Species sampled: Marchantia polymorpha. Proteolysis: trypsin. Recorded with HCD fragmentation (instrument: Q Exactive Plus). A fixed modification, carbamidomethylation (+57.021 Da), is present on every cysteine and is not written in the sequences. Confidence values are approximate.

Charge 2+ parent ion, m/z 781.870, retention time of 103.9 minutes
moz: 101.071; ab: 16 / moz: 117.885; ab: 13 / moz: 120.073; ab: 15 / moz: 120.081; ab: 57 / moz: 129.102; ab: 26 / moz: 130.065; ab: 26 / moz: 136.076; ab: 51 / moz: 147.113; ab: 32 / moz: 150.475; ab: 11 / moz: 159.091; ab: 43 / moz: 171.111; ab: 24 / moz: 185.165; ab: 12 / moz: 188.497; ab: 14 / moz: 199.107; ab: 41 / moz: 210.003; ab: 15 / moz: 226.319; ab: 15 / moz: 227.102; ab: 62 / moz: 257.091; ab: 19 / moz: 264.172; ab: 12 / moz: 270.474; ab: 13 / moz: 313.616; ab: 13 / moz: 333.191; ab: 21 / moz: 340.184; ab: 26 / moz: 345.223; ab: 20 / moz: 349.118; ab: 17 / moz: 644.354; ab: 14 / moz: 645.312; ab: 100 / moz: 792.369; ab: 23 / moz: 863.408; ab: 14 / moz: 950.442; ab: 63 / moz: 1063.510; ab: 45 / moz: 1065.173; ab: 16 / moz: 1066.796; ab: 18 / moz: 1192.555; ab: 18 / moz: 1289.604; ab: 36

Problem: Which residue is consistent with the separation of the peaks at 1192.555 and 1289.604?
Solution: The gap comes to 97.049. The residue that fits is proline (P), residue mass 97.053.

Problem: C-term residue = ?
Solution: Lysine, K.

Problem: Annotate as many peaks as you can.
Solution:
mz,ion
147.113,y1 +K
333.191,y2 +W
792.369,y6
863.408,y7 +A
950.442,y8 +S
1063.510,y9 +L
1192.555,y10 +E
1289.604,y11 +P
645.312,y11++
129.102,y1-H2O
199.107,int. PE-CO
227.102,int. PE
340.184,int. PEL
159.091,imm. W

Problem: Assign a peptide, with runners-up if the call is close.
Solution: WSPELSAACEVWK, probability 99%

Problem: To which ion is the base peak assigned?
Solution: At m/z 645.312: y11++, corresponding to the last 11 residues (PELSAACEVWK), charge 2+.

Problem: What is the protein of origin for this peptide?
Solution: Ribulose bisphosphate carboxylase large chain (rbcL, X2KVH6), residues 451 to 463 (not unique: other genes encoding it, 1).